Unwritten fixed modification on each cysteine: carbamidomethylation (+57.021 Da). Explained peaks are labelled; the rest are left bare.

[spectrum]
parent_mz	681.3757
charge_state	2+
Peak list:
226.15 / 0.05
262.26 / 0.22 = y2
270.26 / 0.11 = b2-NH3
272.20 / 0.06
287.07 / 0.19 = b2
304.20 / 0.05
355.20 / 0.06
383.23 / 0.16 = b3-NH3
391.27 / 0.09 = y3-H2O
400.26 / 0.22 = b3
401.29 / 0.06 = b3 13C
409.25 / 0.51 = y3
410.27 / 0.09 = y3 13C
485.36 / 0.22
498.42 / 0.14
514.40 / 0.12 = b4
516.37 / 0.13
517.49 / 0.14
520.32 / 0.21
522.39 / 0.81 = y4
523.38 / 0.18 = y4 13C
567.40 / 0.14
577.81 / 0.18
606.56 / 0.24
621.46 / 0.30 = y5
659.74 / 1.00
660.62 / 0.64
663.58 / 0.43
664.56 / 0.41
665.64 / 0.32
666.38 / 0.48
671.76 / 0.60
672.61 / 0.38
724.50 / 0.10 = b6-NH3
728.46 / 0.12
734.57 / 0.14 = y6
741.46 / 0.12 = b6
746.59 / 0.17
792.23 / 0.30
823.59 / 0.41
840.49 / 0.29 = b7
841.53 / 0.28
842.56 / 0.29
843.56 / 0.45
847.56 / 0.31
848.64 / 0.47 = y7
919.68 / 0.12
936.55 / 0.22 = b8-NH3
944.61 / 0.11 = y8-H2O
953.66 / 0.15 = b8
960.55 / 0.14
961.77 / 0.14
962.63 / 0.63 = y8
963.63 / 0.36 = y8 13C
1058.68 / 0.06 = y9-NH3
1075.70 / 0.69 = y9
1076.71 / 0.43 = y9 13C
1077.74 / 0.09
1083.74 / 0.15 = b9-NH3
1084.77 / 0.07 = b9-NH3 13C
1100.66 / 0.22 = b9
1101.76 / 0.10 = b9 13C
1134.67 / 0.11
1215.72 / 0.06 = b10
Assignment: DK[Carbamyl]LNNLVLFDK
Confidence in the match: 0.60
Also possible: [Carbamyl]-DKLNNLVLFDK (prob. 0.30)
From protein: Small ribosomal subunit protein eS25 (RPS25, P62851)

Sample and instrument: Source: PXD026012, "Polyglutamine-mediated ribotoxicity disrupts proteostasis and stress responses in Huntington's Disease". Species listed for the study: Homo sapiens and Mus musculus. Sample conditions: method: CID, ion trap MS/MS peak list (MaxQuant). Digestion was done with trypsin. Low-resolution MS/MS; allow 0.5 m/z on fragment masses.